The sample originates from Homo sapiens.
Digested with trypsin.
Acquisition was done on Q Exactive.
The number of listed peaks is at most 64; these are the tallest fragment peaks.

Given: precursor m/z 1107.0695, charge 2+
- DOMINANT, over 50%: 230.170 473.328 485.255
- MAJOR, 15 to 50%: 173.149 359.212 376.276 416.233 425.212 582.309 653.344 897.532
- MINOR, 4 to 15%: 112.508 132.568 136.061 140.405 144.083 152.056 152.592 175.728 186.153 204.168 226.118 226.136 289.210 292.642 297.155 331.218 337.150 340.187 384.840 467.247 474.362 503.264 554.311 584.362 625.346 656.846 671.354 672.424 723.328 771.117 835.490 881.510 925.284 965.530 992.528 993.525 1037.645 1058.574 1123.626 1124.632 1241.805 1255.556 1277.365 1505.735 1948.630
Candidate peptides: {"(+229.16)-EGS(+79.97)PAPLEPEPGAAQPK(+229.16)": "confident"}
Modified residues: a TMT 6/10/11-plex tag on the N-terminus, phosphorylation on S3 and a TMT 6/10/11-plex tag on K17; Elemental formula: C89[13C]8H156N21[15N]2O33P; Theoretical neutral mass: 2212.1183 Da; Mass error: +2.8 ppm; Matched intensity: 66%; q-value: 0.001; Protein match: Forkhead box protein K2 (FOXK2, Q01167); Observed mass: 2212.124 Da
Fragment matches: 226.118: internal-QP, 230.170: intact tag, 297.155: internal-AQP, 331.218: a(1), 340.187: internal-PLE, 359.212: b(1), 376.276: y(1), 416.233: b(2), 425.212: internal-PGAAQ, 473.328: y(2), 485.255: b(3)-H3PO4, 582.309: b(4)-H3PO4, 584.362: y(3)-NH3, 653.344: b(5)-H3PO4, 672.424: y(4), 897.532: y(7), 992.528: b(8)-H3PO4, 993.525: b(8)-H3PO4 iso1, 1123.626: y(9), 1124.632: y(9) iso1